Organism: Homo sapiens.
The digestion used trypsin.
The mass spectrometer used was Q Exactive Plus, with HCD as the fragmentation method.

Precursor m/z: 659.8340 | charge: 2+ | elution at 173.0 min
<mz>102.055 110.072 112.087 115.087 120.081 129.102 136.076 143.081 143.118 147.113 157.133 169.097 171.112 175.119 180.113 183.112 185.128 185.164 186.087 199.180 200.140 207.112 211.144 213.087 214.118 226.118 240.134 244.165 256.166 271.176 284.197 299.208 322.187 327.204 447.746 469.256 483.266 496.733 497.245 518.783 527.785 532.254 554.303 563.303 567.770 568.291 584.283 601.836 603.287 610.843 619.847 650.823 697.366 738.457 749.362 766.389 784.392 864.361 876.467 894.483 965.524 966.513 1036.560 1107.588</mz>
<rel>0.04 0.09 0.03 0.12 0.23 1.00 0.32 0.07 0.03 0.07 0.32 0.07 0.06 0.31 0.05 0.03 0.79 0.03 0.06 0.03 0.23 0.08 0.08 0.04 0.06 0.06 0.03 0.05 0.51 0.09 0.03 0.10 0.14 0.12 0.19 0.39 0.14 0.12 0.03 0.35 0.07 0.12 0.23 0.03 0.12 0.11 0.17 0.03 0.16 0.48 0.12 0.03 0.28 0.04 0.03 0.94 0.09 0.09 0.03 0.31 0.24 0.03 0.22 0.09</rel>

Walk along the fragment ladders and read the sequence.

A precursor at m/z 659.8340 with charge 2+ means a neutral mass of 1317.653 Da.

y series, C-terminal end first, starting from the mass of water plus a proton (19.018):
y1 175.119: +156.101 = R
y2 322.187: +147.068 = F
y3 469.256: +147.069 = F
y4 584.283: +115.027 = D
y5 697.366: +113.083 = L/I
y6 864.361: +166.995 = S(+79.97)
Gap between the last y ion and the whole peptide (MH+): 454.30 = an unresolved gap

Start at 1.007 (a proton) and follow the b series from the N-terminus:
b2 185.128: +184.121 = maybe A + L/I; order not shown
b3 256.166: +71.038 = A
b4 327.204: +71.038 = A

From b 327.204, y 864.361 and the neutral mass: 128.10 = K

Together the steps give (184.121 Da)AAKS[Phospho]LDFFR, with each open stretch written as its mass. Each L may be isoleucine.

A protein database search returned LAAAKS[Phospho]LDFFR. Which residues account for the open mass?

184.121 = LA (calculated 184.121)
The peptide's calculated mass is 1317.648 Da.

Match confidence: 99%
Identified fragments: 766.39 is y(6)-H3PO4, 185.13 is b(2), 256.17 is b(3), 610.84 is parent-H3PO4(2+), 469.26 is y(3), 518.78 is y(9)-H3PO4(2+), 157.13 is a(2), 175.12 is y(1), 894.48 is y(7)-H3PO4, 697.37 is y(5), 965.52 is y(8)-H3PO4, 200.14 is int. AK, 554.30 is y(10)-H3PO4(2+), 120.08 is imm. F, 1036.56 is y(9)-H3PO4, 447.75 is y(7)-H3PO4(2+), 584.28 is y(4), 603.29 is y(10)(2+), 322.19 is y(2), 483.27 is y(8)-H3PO4(2+), 532.25 is y(8)(2+), 567.77 is y(9)(2+), 496.73 is y(7)(2+), 327.20 is b(4), 115.09 is int. AA-CO, 299.21 is a(4), 271.18 is int. AAK, 1107.59 is y(10)-H3PO4, 864.36 is y(6), 143.08 is int. AA, 214.12 is int. AAA, 650.82 is parent-H2O(2+), 112.09 is imm. R-NH3